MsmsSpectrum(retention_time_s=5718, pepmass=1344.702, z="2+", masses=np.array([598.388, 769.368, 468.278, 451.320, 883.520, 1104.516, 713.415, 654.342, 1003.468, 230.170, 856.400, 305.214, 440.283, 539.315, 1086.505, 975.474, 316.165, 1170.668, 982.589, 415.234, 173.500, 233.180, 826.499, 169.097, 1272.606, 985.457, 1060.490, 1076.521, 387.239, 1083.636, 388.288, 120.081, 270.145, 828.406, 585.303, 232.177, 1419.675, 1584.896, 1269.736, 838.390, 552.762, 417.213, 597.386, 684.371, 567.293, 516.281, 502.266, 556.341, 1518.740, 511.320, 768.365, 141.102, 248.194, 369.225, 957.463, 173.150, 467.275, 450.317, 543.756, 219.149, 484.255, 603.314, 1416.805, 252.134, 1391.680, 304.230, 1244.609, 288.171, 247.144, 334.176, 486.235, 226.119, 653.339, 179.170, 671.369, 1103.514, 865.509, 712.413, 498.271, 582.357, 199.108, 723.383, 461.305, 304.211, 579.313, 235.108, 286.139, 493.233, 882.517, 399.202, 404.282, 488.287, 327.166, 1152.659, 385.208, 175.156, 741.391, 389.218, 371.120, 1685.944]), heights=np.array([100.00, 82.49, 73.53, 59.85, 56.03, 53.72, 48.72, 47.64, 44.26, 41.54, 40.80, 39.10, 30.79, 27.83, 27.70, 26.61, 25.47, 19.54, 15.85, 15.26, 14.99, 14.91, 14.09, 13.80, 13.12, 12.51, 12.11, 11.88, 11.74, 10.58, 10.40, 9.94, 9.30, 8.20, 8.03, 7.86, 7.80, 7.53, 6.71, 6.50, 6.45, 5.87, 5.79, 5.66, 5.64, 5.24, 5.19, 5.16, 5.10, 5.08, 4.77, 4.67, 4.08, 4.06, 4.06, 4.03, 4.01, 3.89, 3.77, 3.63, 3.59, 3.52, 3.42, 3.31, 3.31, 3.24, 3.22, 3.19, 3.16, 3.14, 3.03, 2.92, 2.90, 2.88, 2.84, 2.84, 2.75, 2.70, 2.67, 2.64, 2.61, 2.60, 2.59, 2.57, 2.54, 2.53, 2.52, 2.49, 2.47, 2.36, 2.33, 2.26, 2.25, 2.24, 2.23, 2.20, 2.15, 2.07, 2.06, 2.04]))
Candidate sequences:
1. [TMTpro]-YADDSFTPAFVSTVGIDFK[TMTpro]: 99%
PTMs: a TMTpro tag on the N-terminus and a TMTpro tag on K19 | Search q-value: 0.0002 | Residues the ladder does not order: P8-A9
Identified fragments: 598.388 y(2), 769.368 b(4), 468.278 b(1), 451.320 y(1), 883.520 y(5), 1104.516 b(7), 713.415 y(3), 654.342 b(3), 1003.468 b(6), 856.400 b(5), 305.214 cleaved tag, 440.283 a(1), 539.315 b(2), 1086.505 b(7)-H2O, 975.474 a(6), 316.165 internal PAF, 1170.668 y(8), 982.589 y(6), 415.234 internal PAFV, 826.499 y(4), 169.097 internal PA, 1272.606 b(9), 985.457 b(6)-H2O, 1076.521 a(7), 1083.636 y(7), 120.081 imm. F, 270.145 internal TPA, 828.406 a(5), 1419.675 b(10), 1584.896 y(12), 1269.736 y(9), 838.390 b(5)-H2O, 417.213 internal FTPA, 502.266 internal PAFVS, 1518.740 b(11), 511.320 a(2), 141.102 internal PA-CO, 219.149 internal FV-CO, 603.314 internal PAFVST, 1416.805 y(10), 252.134 internal TPA-H2O, 1391.680 a(10), 1244.609 a(9), 247.144 internal FV, 334.176 internal FVS, 865.509 y(5)-H2O, 199.108 internal TP, 235.108 internal SF, 286.139 internal GID, 1152.659 y(8)-H2O, 385.208 internal VGID, 1685.944 y(13)

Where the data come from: Origin (species): Rattus norvegicus. The sample: material: whole brain. Protease for the digest: trypsin. These are HCD spectra acquired on Orbitrap Fusion.